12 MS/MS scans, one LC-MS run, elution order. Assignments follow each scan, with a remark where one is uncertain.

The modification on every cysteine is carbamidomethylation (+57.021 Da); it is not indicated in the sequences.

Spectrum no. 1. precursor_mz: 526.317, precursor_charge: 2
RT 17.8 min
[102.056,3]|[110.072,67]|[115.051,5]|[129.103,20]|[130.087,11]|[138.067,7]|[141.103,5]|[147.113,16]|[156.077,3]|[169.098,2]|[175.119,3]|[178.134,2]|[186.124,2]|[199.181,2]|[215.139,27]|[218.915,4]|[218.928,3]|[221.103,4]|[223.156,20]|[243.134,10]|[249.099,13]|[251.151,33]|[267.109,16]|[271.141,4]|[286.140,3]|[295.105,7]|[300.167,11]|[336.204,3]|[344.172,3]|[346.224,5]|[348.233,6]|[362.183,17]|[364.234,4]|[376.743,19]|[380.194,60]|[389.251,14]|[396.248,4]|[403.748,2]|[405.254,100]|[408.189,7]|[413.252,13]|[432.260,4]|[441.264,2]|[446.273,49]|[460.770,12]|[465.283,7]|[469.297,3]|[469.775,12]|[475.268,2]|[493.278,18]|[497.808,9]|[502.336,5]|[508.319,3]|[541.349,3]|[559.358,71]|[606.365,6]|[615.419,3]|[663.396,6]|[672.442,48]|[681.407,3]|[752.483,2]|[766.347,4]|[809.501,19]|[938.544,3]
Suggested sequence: IEHLIGK[GG]K
Probability correct: 99%
Other candidates: nothing close
Observed mass: 1050.619 Da
Marked peaks:
m/z 405.254: y6(2+)
m/z 559.358: y4
m/z 110.072: immonium H
m/z 380.194: b3
m/z 446.273: y3
m/z 672.442: y5
m/z 251.151: HL internal
m/z 215.139: a2
m/z 129.103: y1-H2O
m/z 223.156: HL-CO internal
m/z 809.501: y6
m/z 493.278: b4
m/z 362.183: b3-H2O
m/z 267.109: EH internal
m/z 147.113: y1
m/z 389.251: y2
m/z 413.252: IGK[GG] internal
m/z 249.099: EH-H2O internal
m/z 460.770: y7-H2O(2+)
m/z 469.775: y7(2+)
m/z 300.167: GK[GG] internal
m/z 130.087: y1-NH3
m/z 243.134: b2
m/z 465.283: a4
m/z 606.365: b5
m/z 364.234: HLI internal
m/z 102.056: immonium E
m/z 938.544: y7
m/z 541.349: y4-H2O
m/z 475.268: b4-H2O

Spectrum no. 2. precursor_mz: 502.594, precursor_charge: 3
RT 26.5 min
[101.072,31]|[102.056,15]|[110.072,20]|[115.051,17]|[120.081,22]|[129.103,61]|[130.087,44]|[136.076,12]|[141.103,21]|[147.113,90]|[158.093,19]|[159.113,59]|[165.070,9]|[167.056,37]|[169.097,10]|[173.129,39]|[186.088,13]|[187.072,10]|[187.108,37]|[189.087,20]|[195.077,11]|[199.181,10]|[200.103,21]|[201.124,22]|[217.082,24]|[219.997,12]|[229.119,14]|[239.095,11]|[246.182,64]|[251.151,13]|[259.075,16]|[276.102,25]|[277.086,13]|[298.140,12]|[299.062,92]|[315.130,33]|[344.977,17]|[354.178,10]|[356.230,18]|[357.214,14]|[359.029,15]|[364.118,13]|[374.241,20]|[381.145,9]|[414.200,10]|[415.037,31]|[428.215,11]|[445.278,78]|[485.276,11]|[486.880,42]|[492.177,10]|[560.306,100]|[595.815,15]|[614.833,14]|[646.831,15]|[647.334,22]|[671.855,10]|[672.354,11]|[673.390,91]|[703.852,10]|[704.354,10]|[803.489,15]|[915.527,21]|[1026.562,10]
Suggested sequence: VSEM[Oxidation]QK[GG]LDAQVK
Probability correct: 99%
Other candidates: nothing close
Observed mass: 1504.760 Da
Marked peaks:
m/z 560.306: y5
m/z 673.390: y6
m/z 147.113: y1
m/z 445.278: y4
m/z 246.182: y2
m/z 129.103: y1-H2O
m/z 159.113: a2
m/z 130.087: y1-NH3
m/z 187.108: b2
m/z 315.130: DAQ internal
m/z 101.072: immonium Q
m/z 276.102: M[Oxidation]Q internal
m/z 217.082: SE internal
m/z 201.124: LD-CO internal
m/z 915.527: y7
m/z 200.103: AQ internal
m/z 374.241: y3
m/z 189.087: SE-CO internal
m/z 356.230: y3-H2O
m/z 259.075: EM[Oxidation]-H2O internal
m/z 595.815: y9(2+)
m/z 102.056: immonium E
m/z 229.119: LD internal
m/z 357.214: y3-NH3
m/z 364.118: SEM[Oxidation] internal
m/z 277.086: EM[Oxidation] internal
m/z 298.140: b3-H2O
m/z 428.215: LDAQ internal
m/z 672.354: y11-CH4SO(2+) iso1
m/z 671.855: y11-CH4SO(2+)
m/z 187.072: DA internal
m/z 492.177: SEM[Oxidation]Q internal
m/z 414.200: DAQV internal
m/z 704.354: y11(2+) iso1
m/z 703.852: y11(2+)
m/z 169.097: b2-H2O
m/z 1026.562: y8-NH3

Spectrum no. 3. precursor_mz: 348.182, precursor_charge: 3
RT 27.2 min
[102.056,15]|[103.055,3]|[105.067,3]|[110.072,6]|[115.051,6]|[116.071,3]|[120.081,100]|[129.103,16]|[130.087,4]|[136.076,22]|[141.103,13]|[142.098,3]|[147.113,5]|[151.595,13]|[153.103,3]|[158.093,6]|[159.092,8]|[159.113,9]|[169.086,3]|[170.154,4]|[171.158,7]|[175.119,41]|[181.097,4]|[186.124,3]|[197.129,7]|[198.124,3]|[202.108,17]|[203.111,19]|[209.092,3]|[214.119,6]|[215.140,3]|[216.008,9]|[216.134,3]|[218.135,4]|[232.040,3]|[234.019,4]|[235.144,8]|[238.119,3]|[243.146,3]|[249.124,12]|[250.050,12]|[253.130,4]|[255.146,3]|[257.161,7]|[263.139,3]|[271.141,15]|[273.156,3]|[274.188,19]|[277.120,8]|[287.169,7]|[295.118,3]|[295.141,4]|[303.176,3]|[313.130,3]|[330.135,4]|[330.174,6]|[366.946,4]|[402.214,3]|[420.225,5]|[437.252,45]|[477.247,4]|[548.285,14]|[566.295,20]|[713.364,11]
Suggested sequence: SK[GG]FEYVR
Probability correct: 99%
Other candidates: nothing close
Observed mass: 1041.524 Da
Marked peaks:
m/z 120.081: immonium F
m/z 437.252: y3
m/z 175.119: y1
m/z 136.076: immonium Y
m/z 566.295: y4
m/z 274.188: y2
m/z 102.056: immonium E
m/z 548.285: y4-H2O
m/z 249.124: FE-CO internal
m/z 713.364: y5
m/z 277.120: FE internal
m/z 235.144: YV-CO internal
m/z 257.161: y2-NH3
m/z 158.093: y1-NH3
m/z 420.225: y3-NH3
m/z 477.247: b3
m/z 263.139: YV internal

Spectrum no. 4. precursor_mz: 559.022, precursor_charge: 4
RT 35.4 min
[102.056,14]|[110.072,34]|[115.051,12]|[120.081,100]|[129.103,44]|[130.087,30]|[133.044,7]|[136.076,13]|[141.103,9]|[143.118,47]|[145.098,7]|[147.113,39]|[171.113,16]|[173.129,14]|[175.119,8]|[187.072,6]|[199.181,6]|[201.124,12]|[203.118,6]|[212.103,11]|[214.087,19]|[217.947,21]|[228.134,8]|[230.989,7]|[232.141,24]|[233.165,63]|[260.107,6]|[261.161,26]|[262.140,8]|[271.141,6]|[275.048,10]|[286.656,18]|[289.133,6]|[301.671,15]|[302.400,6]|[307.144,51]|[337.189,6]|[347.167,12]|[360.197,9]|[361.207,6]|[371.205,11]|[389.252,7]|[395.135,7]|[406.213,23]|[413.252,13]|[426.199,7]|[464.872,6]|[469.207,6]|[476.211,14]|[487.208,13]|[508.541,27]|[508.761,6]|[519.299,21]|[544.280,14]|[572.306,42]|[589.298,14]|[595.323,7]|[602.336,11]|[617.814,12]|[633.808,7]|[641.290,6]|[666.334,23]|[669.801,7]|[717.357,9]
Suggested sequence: AVK[GG]SSEHINEGETAM[Oxidation]LVCK
Probability correct: 90%
Other candidates: nothing close
Observed mass: 2232.059 Da
Marked peaks:
m/z 307.144: y2
m/z 143.118: a2
m/z 129.103: y1-H2O
m/z 147.113: y1
m/z 110.072: immonium H
m/z 130.087: y1-NH3
m/z 406.213: y3
m/z 666.334: y5
m/z 519.299: y4
m/z 171.113: b2
m/z 102.056: immonium E
m/z 413.252: b3
m/z 602.336: y5-CH4SO
m/z 360.197: M[Oxidation]LV internal
m/z 133.044: immonium C(cam)
m/z 633.808: b11(2+)
m/z 289.133: y2-H2O

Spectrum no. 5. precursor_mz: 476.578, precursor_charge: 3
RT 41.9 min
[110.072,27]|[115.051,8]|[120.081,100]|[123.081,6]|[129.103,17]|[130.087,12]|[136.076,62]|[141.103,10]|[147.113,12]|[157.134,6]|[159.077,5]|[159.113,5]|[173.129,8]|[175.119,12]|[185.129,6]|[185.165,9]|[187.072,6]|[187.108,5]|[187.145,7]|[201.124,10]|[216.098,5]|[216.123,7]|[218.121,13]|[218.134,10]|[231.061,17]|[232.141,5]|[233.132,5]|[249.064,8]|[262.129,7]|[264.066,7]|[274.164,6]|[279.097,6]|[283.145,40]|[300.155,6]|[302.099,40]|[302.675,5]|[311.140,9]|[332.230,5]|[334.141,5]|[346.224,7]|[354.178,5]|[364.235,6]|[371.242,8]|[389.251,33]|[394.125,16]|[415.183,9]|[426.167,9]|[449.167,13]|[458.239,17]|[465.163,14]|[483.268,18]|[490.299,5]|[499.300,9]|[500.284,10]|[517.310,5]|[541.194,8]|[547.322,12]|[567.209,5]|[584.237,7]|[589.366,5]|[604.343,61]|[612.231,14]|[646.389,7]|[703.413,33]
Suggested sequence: FYDDAIVSQK[GG]K
Probability correct: 99%
Other candidates: nothing close
Observed mass: 1426.712 Da
Marked peaks:
m/z 120.081: immonium F
m/z 136.076: immonium Y
m/z 604.343: y4
m/z 283.145: a2
m/z 302.099: DDA internal
m/z 389.251: y2
m/z 703.413: y5
m/z 458.239: SQK[GG] internal
m/z 129.103: y1-H2O
m/z 231.061: DD internal
m/z 394.125: YDD internal
m/z 612.231: b5
m/z 465.163: YDDA internal
m/z 147.113: y1
m/z 130.087: y1-NH3
m/z 500.284: y3-NH3
m/z 426.167: b3
m/z 415.183: DDAI internal
m/z 499.300: y3-H2O
m/z 311.140: b2
m/z 371.242: y2-H2O
m/z 541.194: b4
m/z 584.237: a5
m/z 157.134: AI-CO internal
m/z 300.155: DAI internal
m/z 185.129: AI internal
m/z 279.097: YD internal
m/z 187.072: DA internal
m/z 517.310: y3
m/z 159.113: VS-CO internal
m/z 187.108: VS internal
m/z 302.675: y4(2+)
m/z 216.098: SQ internal
m/z 159.077: DA-CO internal

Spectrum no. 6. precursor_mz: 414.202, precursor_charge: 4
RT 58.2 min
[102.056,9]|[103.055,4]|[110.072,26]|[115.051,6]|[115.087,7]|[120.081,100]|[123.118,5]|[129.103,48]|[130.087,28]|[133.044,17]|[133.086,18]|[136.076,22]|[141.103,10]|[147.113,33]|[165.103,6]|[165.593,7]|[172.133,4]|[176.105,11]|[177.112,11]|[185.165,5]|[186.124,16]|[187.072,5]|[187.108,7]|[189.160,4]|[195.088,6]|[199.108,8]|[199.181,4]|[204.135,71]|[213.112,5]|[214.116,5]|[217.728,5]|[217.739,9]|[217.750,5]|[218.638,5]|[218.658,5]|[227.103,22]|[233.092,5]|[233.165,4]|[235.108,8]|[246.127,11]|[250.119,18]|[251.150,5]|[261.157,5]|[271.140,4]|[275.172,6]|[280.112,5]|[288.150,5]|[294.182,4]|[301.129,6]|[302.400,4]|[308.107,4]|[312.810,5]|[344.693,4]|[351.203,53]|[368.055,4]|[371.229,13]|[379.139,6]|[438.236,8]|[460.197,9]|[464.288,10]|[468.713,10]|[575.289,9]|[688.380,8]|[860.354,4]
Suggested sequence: NYK[GG]HCFPEIFGK
Probability correct: 90%
Other candidates: nothing close
Observed mass: 1652.779 Da
Marked peaks:
m/z 120.081: immonium F
m/z 204.135: y2
m/z 351.203: y3
m/z 129.103: y1-H2O
m/z 147.113: y1
m/z 130.087: y1-NH3
m/z 110.072: immonium H
m/z 227.103: PE internal
m/z 136.076: immonium Y
m/z 250.119: a2
m/z 133.044: immonium C(cam)
m/z 186.124: y2-H2O
m/z 176.105: y3(2+)
m/z 464.288: y4
m/z 102.056: immonium E
m/z 199.108: PE-CO internal
m/z 187.108: y2-NH3
m/z 280.112: CF-CO internal
m/z 308.107: CF internal

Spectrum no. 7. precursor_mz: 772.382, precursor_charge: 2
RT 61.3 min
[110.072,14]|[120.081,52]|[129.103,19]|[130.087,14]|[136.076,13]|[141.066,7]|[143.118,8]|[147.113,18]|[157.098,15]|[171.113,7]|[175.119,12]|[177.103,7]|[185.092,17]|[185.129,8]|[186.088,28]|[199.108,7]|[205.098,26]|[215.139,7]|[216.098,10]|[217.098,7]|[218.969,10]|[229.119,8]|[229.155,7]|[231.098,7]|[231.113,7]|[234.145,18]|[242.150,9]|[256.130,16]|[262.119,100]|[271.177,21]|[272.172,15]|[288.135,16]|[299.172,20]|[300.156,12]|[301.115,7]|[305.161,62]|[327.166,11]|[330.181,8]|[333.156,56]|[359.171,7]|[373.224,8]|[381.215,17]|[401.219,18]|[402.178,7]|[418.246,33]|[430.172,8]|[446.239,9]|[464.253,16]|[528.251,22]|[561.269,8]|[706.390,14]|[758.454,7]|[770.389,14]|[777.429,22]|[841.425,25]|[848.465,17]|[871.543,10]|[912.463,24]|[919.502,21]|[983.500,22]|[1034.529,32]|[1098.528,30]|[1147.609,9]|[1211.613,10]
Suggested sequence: FGGALDAAAK[GG]M[Oxidation]FSK
Probability correct: 99%
Other candidates: nothing close
Observed mass: 1542.749 Da
Marked peaks:
m/z 262.119: b3
m/z 305.161: a4
m/z 333.156: b4
m/z 120.081: immonium F
m/z 418.246: a5
m/z 1034.529: y9-CH4SO
m/z 1098.528: y9
m/z 186.088: GGA internal
m/z 205.098: b2
m/z 841.425: y6
m/z 912.463: y7
m/z 983.500: y8
m/z 777.429: y6-CH4SO
m/z 528.251: y4
m/z 919.502: y8-CH4SO
m/z 299.172: GGAL internal
m/z 129.103: y1-H2O
m/z 234.145: y2
m/z 147.113: y1
m/z 848.465: y7-CH4SO
m/z 381.215: y3
m/z 464.253: y4-CH4SO
m/z 706.390: y5-CH4SO
m/z 130.087: y1-NH3
m/z 770.389: y5
m/z 300.156: ALD internal
m/z 1211.613: y10
m/z 1147.609: y10-CH4SO
m/z 446.239: b5
m/z 242.150: GAL internal
m/z 229.119: LD internal
m/z 185.129: AL internal
m/z 561.269: b6
m/z 177.103: a2

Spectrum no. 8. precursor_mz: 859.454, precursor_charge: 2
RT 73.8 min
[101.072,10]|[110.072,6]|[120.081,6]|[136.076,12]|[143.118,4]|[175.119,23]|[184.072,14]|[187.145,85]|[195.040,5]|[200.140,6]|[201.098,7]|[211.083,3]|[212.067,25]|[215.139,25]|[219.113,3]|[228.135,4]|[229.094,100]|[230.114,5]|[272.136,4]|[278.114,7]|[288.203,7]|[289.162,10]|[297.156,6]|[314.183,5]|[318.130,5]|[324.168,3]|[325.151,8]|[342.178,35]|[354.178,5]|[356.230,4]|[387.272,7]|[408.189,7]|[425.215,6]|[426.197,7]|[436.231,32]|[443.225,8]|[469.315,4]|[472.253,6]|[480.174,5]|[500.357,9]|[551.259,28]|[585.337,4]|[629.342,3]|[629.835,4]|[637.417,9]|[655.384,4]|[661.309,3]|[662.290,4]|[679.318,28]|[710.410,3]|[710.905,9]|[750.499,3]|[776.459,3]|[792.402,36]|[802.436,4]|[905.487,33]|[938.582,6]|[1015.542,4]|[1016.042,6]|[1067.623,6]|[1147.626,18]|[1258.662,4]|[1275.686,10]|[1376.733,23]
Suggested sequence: NNITQK[GG]LLQDFNR
Probability correct: 99%
Other candidates: nothing close
Observed mass: 1716.893 Da
Marked peaks:
m/z 229.094: b2
m/z 187.145: IT-CO internal
m/z 792.402: y6
m/z 342.178: b3
m/z 905.487: y7
m/z 436.231: y3
m/z 679.318: y5
m/z 551.259: y4
m/z 215.139: IT internal
m/z 212.067: b2-NH3
m/z 175.119: y1
m/z 1376.733: y10
m/z 1147.626: y8
m/z 101.072: immonium Q
m/z 289.162: y2
m/z 1275.686: y9
m/z 325.151: b3-NH3
m/z 443.225: b4
m/z 426.197: b4-NH3
m/z 201.098: a2
m/z 120.081: immonium F
m/z 472.253: TQK[GG] internal
m/z 425.215: b4-H2O
m/z 200.140: NI-CO internal
m/z 230.114: TQ internal
m/z 314.183: a3
m/z 585.337: ITQK[GG] internal
m/z 662.290: y5-NH3
m/z 228.135: NI internal
m/z 629.835: y9-NH3(2+)
m/z 469.315: K[GG]LL internal
m/z 356.230: K[GG]L internal
m/z 272.136: y2-NH3
m/z 802.436: y12(2+)
m/z 1258.662: y9-NH3
m/z 629.342: y9-H2O(2+)
m/z 324.168: b3-H2O
m/z 661.309: y5-H2O
m/z 211.083: b2-H2O

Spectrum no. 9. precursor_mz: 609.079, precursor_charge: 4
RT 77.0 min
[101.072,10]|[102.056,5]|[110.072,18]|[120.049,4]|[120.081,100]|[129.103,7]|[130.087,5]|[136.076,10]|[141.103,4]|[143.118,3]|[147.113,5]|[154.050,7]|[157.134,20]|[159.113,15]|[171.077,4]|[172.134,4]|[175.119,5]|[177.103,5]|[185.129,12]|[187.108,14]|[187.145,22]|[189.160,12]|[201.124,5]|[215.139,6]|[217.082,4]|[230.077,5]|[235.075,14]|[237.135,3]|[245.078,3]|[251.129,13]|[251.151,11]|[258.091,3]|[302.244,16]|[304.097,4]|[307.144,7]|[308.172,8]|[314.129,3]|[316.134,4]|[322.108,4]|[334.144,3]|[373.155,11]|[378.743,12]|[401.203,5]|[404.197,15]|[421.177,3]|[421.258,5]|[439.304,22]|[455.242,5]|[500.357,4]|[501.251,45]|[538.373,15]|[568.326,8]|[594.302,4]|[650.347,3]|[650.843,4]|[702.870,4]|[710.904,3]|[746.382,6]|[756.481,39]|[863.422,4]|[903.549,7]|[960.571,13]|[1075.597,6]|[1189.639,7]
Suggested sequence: ALTDIK[GG]IATGHNIIDELPPCK
Probability correct: 90%
Other candidates: nothing close
Observed mass: 2432.287 Da
Marked peaks:
m/z 501.251: y4
m/z 157.134: a2
m/z 110.072: immonium H
m/z 404.197: y3
m/z 251.129: y4(2+)
m/z 185.129: b2
m/z 129.103: y1-H2O
m/z 307.144: y2
m/z 130.087: y1-NH3
m/z 401.203: b4
m/z 147.113: y1
m/z 102.056: immonium E

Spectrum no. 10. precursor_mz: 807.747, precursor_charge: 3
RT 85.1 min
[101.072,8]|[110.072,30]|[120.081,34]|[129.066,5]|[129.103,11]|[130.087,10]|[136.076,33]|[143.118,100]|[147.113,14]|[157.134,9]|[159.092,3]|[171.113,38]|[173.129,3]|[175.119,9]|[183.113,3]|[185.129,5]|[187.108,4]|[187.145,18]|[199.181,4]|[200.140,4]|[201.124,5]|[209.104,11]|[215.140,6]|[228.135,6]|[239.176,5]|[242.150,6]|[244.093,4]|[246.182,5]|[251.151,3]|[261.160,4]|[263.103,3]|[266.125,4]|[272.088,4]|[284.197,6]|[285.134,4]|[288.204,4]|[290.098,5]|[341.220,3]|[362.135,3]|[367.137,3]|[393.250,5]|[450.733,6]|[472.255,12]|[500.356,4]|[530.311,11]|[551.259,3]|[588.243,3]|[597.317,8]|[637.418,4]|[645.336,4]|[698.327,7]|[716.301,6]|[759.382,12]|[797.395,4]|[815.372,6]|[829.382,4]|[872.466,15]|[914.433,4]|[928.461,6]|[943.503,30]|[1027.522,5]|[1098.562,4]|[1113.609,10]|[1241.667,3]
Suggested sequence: HALFQPCDGEM[Oxidation]IIVLHFHLK
Probability correct: 60%
Other candidates: nothing close
Observed mass: 2420.219 Da
Marked peaks:
m/z 120.081: immonium F
m/z 110.072: immonium H
m/z 147.113: y1
m/z 129.103: y1-H2O
m/z 209.104: b2
m/z 130.087: y1-NH3
m/z 597.317: b5
m/z 101.072: immonium Q
m/z 1098.562: y18-NH3(2+)

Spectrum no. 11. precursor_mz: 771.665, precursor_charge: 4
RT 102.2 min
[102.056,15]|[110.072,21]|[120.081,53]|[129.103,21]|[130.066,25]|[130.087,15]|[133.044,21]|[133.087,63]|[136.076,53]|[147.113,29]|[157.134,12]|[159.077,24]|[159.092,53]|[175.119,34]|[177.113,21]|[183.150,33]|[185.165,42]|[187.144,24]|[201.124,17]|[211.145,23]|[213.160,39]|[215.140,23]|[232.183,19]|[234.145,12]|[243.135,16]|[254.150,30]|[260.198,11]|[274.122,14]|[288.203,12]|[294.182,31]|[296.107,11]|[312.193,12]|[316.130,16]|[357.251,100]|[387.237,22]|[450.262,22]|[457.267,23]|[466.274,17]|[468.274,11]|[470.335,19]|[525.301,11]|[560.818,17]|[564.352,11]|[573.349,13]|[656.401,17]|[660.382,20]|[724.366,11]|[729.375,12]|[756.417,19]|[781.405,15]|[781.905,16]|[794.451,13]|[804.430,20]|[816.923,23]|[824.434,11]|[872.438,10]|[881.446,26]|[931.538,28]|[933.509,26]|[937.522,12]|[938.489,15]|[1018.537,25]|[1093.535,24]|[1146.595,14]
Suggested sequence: VLLDDTVPLTAAIEASQSLQSHTEYIIR
Probability correct: 90%
Other candidates: nothing close
Observed mass: 3082.631 Da
Marked peaks:
m/z 136.076: immonium Y
m/z 185.165: a2
m/z 213.160: b2
m/z 175.119: y1
m/z 294.182: PLT-H2O internal
m/z 881.446: y15(2+)
m/z 1018.537: y8
m/z 816.923: y14(2+)
m/z 110.072: immonium H
m/z 756.417: b7
m/z 781.905: y13(2+) iso1
m/z 781.405: y13(2+)
m/z 102.056: immonium E
m/z 1146.595: y9
m/z 794.451: y6
m/z 312.193: PLT internal
m/z 729.375: y12-NH3(2+)
m/z 288.203: y2
m/z 564.352: y4
m/z 872.438: y15-H2O(2+)
Further peaks fit a co-eluting peptide: WSFGTTLWEICYNGEIPLK (3+), giving y1 147.113, y2 260.198, b2 274.122, y3 357.251, y4 470.335, y6 656.401, y8 933.509, y9 1093.535

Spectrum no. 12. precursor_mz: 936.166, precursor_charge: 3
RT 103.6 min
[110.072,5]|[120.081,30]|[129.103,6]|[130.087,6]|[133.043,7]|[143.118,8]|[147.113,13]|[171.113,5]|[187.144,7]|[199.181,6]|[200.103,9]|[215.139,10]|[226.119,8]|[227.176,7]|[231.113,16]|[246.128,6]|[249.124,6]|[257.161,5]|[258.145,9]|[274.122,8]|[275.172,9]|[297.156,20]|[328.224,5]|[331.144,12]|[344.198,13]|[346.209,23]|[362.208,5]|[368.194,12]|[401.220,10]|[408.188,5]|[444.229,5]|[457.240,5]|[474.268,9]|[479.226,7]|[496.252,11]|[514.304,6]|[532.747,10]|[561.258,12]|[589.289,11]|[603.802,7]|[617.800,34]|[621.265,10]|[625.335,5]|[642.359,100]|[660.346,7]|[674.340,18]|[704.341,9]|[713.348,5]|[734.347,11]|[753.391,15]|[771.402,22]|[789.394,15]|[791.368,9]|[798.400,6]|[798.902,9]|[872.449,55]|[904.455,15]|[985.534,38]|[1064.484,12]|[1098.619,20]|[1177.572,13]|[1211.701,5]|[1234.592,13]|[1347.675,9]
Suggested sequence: GLPQHEEICLGLFTLILTEPAQAQK
Probability correct: 99%
Other candidates: nothing close
Observed mass: 2805.476 Da
Marked peaks:
m/z 642.359: y6
m/z 872.449: y8
m/z 985.534: y9
m/z 617.800: b11(2+)
m/z 120.081: immonium F
m/z 346.209: y3
m/z 771.402: y7
m/z 297.156: PAQ internal
m/z 1098.619: y10
m/z 674.340: b12(2+)
m/z 231.113: FT-H2O internal
m/z 904.455: b8
m/z 789.394: b14-H2O(2+)
m/z 753.391: y7-H2O
m/z 344.198: LFT-H2O internal
m/z 147.113: y1
m/z 1234.592: b11
m/z 1177.572: b10
m/z 331.144: CLG internal
m/z 1064.484: b9
m/z 368.194: PAQA internal
m/z 734.347: PQHEEI internal
m/z 496.252: PAQAQ internal
m/z 589.289: b10(2+)
m/z 621.265: PQHEE internal
m/z 532.747: b9(2+)
m/z 215.139: TL internal
m/z 258.145: y2-NH3
m/z 200.103: AQ internal
m/z 474.268: y4
m/z 275.172: y2
m/z 798.902: b14(2+) iso1
m/z 1347.675: b12
m/z 791.368: b7
m/z 274.122: IC internal
m/z 226.119: PQ internal
m/z 143.118: a2
m/z 133.043: immonium C(cam)
m/z 187.144: TL-CO internal
m/z 227.176: LI internal
m/z 798.400: b14(2+)
m/z 130.087: y1-NH3
m/z 199.181: LI-CO internal
m/z 129.103: y1-H2O
m/z 246.128: IC-CO internal
m/z 249.124: FT internal
m/z 362.208: LFT internal
m/z 457.240: y4-NH3
m/z 257.161: y2-H2O
m/z 625.335: y6-NH3
m/z 171.113: b2
m/z 1211.701: y11
m/z 328.224: TLI internal
m/z 444.229: ICLG internal
m/z 110.072: immonium H

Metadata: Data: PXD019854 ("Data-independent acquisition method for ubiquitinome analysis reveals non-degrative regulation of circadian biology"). The biological source of the sample is Homo sapiens. Conditions of this sample: strain: U2OS; material: cells; treatment: MG132 (proteasome inhibitor); dose: 10 µM; time: 4 h; medium: DMEM with 10% fetal bovine serum; extract: diGly (K-ε-GG) antibody enrichment; fraction: pool P2. Enzymatic digestion was performed using trypsin. The peptide ions were fragmented by HCD; the mass spectrometer was Q Exactive.